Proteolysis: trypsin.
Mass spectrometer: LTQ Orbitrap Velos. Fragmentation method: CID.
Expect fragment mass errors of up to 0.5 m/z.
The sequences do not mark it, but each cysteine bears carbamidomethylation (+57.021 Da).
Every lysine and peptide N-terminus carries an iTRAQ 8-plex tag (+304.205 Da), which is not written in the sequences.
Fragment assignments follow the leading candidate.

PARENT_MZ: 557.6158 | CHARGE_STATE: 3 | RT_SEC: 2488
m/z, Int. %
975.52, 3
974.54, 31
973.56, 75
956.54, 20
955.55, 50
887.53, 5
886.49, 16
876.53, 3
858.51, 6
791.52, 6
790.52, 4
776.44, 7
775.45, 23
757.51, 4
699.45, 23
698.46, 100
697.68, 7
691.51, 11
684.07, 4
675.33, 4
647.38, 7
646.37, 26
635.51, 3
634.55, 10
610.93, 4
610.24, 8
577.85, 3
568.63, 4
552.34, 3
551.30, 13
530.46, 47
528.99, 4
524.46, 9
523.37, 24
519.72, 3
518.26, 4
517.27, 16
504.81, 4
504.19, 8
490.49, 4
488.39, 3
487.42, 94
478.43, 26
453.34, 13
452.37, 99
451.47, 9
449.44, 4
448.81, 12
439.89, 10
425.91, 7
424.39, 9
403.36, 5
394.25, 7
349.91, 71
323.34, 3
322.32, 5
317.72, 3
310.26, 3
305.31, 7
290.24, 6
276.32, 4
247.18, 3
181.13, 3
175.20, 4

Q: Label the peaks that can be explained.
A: 175.20 (y1); 290.24 (y2); 403.36 (y3); 517.27 (y4); 646.37 (y5); 775.45 (y6); 876.53 (y7); 973.56 (y8); 487.42 (y8++); 452.37 (b1); 698.46 (b3); 349.91 (b3++); 448.81 (b5++); 577.85 (b7++); 691.51 (b9++); 858.51 (y7-H2O); 478.43 (y8-H2O++); 439.89 (b5-H2O++); 424.39 (a1); 523.37 (a2); 453.34 (b1 M+1); 518.26 (y4 M+1); 647.38 (y5 M+1); 699.45 (b3 M+1); 776.44 (y6 M+1); 974.54 (y8 M+1)

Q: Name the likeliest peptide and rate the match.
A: {"FVM(+15.99)PTEENIDR": "very high, 99%"}